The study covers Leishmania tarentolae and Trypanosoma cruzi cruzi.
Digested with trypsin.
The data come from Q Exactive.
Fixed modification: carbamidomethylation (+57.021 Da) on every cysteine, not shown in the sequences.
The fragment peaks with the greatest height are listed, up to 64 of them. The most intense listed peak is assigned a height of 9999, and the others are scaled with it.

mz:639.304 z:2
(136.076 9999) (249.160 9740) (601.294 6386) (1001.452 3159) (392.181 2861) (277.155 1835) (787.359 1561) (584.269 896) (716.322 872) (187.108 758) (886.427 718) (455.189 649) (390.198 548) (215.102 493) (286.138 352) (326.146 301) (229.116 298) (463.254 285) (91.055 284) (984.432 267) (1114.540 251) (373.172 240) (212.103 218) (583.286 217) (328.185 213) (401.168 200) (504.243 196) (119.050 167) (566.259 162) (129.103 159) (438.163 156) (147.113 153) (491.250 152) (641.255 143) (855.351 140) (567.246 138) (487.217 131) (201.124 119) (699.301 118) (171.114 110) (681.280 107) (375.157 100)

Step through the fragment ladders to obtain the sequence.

Neutral precursor mass: 1276.593 Da, from m/z 639.304 at charge 2+.

y ions in order from the C-terminus, measured from water plus a proton (19.018):
y1 147.113: +128.095 = K
y3 390.198: +243.085 = a gap that could be D + Q, or E + N, or G + W
y4 504.243: +114.045 = N
y5 601.294: +97.051 = P
y6 716.322: +115.028 = D
y7 787.359: +71.037 = A
y8 886.427: +99.068 = V
y9 1001.452: +115.025 = D
y10 1114.540: +113.088 = L/I
Difference between MH+ and the last y ion: 163.06 = Y

b series from the N-terminal end, starting value H+ (1.007):
b2 277.155: +276.148 = a gap that could be L/I + Y
b3 392.181: +115.026 = D
b4 491.250: +99.069 = V

Partial sequence: YLDVADPN[gap 243.085]K. Mass does not tell L from I, so L stands for either.

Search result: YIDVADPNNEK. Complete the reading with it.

NE weighs 243.086, for the gap of 243.085.
Total: 1276.594 Da calculated, 1276.593 Da from the precursor.

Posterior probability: 99%
Peak assignments:
147.11	y1 +K
390.20	y3 +NE
504.24	y4 +N
601.29	y5 +P
716.32	y6 +D
787.36	y7 +A
886.43	y8 +V
1001.45	y9 +D
1114.54	y10 +I
277.16	b2 +YI
392.18	b3 +D
491.25	b4 +V
129.10	y1-H2O
373.17	y3-NH3
487.22	y4-NH3
583.29	y5-H2O
584.27	y5-NH3
699.30	y6-NH3
249.16	a2
463.25	a4
171.11	VA internal
187.11	DV-CO internal
201.12	ID-CO internal
212.10	PN internal
215.10	DV internal
229.12	ID internal
286.14	DVA internal
326.15	PNN internal
328.19	IDV internal
401.17	DVAD internal
455.19	PNNE internal
136.08	imm Y